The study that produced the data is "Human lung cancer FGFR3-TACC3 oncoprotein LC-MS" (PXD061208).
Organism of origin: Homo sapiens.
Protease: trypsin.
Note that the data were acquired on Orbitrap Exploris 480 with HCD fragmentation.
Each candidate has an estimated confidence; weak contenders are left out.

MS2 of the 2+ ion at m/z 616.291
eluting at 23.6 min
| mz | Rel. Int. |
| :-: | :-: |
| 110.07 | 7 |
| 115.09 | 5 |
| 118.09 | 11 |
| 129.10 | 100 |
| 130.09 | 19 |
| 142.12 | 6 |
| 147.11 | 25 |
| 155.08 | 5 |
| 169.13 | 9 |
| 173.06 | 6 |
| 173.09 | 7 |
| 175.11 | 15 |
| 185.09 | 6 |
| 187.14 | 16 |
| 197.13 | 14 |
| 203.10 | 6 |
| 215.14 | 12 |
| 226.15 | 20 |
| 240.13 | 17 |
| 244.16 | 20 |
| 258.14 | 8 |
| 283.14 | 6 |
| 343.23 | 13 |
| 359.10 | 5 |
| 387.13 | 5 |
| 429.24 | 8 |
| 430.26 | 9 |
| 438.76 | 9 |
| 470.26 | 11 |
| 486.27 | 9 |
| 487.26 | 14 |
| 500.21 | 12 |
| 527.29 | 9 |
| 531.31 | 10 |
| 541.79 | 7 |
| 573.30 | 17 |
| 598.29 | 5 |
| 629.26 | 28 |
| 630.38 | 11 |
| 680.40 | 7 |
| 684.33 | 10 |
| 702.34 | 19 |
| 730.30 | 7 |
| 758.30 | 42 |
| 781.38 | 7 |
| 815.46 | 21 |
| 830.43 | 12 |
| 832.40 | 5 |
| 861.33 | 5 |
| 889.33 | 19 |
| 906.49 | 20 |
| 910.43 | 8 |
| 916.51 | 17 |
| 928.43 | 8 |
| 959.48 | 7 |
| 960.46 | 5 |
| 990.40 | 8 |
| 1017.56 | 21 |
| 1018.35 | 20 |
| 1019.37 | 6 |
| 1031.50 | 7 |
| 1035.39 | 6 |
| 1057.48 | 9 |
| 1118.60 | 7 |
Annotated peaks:
mz,ion
118.09,y1
175.11,y2
960.46,y8
1031.50,y9
928.43,b8
1057.48,b9
781.38,b7-H2O
910.43,b8-H2O
173.09,a2
Candidate peptides:
#1 EAALREEEEGV	probable
Mods: none | Elemental formula: C50H82N14O22 | Explained intensity: 9% | Backbone bonds with an ion: 5 of 10 | From protein: Melanoma-associated antigen 1 (MAGEA1, P43355) | Protein positions: 299-309 | Organism: Homo sapiens | Stretches of unproven order: E1-A2, L4-E8